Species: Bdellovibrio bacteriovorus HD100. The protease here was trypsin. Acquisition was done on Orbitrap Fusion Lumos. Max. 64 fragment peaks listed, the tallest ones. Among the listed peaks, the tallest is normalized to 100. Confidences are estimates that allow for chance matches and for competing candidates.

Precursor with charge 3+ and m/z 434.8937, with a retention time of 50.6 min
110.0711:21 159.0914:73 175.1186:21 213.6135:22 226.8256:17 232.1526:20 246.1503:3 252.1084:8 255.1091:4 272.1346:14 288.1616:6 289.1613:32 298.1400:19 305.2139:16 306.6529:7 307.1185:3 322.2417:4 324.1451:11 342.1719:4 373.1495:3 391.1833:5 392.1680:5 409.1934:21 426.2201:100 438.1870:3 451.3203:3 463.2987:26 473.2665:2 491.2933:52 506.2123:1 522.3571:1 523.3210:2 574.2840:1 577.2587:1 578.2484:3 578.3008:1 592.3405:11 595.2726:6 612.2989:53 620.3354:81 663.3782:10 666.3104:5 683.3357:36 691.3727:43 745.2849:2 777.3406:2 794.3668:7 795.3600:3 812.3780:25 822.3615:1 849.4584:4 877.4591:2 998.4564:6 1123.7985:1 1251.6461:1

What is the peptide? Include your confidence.
(+304.21)-WEAWHNR
Confidence in the match: confident

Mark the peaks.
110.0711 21 imm(H)
159.0914 73 imm(W)
175.1186 21 y1
213.6135 22 y3++
226.8256 17 unassigned
232.1526 20 unassigned
246.1503 3 unassigned
252.1084 8 int HN
255.1091 4 unassigned
272.1346 14 y2-NH3
288.1616 6 unassigned
289.1613 32 y2
298.1400 19 y4-NH3++
305.2139 16 cleaved tag
306.6529 7 y4++
307.1185 3 unassigned
322.2417 4 unassigned
324.1451 11 int WH
342.1719 4 y5++
373.1495 3 unassigned
391.1833 5 unassigned
392.1680 5 unassigned
409.1934 21 y3-NH3
426.2201 100 y3
438.1870 3 int WHN
451.3203 3 unassigned
463.2987 26 a1
473.2665 2 unassigned
491.2933 52 b1
506.2123 1 unassigned
522.3571 1 unassigned
523.3210 2 unassigned
574.2840 1 unassigned
577.2587 1 unassigned
578.2484 3 unassigned
578.3008 1 unassigned
592.3405 11 a2
595.2726 6 y4-NH3
612.2989 53 y4
620.3354 81 b2
663.3782 10 a3
666.3104 5 y5-NH3
683.3357 36 y5
691.3727 43 b3
745.2849 2 unassigned
777.3406 2 unassigned
794.3668 7 y6-H2O
795.3600 3 unassigned
812.3780 25 y6
822.3615 1 unassigned
849.4584 4 a4
877.4591 2 b4
998.4564 6 unassigned
1123.7985 1 unassigned
1251.6461 1 unassigned